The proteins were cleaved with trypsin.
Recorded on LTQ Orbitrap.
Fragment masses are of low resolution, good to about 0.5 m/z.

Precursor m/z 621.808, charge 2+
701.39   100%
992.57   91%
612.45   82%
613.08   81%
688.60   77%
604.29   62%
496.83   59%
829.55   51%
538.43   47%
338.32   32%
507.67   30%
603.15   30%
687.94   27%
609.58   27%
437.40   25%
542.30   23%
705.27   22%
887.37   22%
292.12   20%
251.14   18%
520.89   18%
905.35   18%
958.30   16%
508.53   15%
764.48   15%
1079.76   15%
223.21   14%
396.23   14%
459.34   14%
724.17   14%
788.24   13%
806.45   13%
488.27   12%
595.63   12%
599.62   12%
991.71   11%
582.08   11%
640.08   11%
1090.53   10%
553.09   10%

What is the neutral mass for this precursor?
1241.601 Da, which is the difference m/z − 1.00728 multiplied by 2.

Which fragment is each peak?
- 338.32: y3 +ANK[+6.0201]
- 437.40: y4 +V
- 538.43: y5 +T
- 701.39: y6 +Y
- 829.55: y7 +Q
- 992.57: y8 +Y
- 496.83: y8 2+
- 251.14: b2 +YS
- 542.30: b4 +YQ
- 705.27: b5 +Y
- 806.45: b6 +T
- 905.35: b7 +V
- 1090.53: b9 +AN
- 396.23: b3-H2O
- 887.37: b7-H2O
- 223.21: a2
- 612.45: precursor-H2O 2+

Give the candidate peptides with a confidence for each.
YSYQYTVANK[+6.0201] (0.99)

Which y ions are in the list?
y3, y4, y5, y6, y7 and y8.

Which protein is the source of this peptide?
Endoplasmic reticulum-Golgi intermediate compartment protein 1 (Ergic1, Q9DC16), residues 205 to 214.

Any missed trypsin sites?
Missed cleavages: none.

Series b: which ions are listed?
b2, b4, b5, b6, b7 and b9.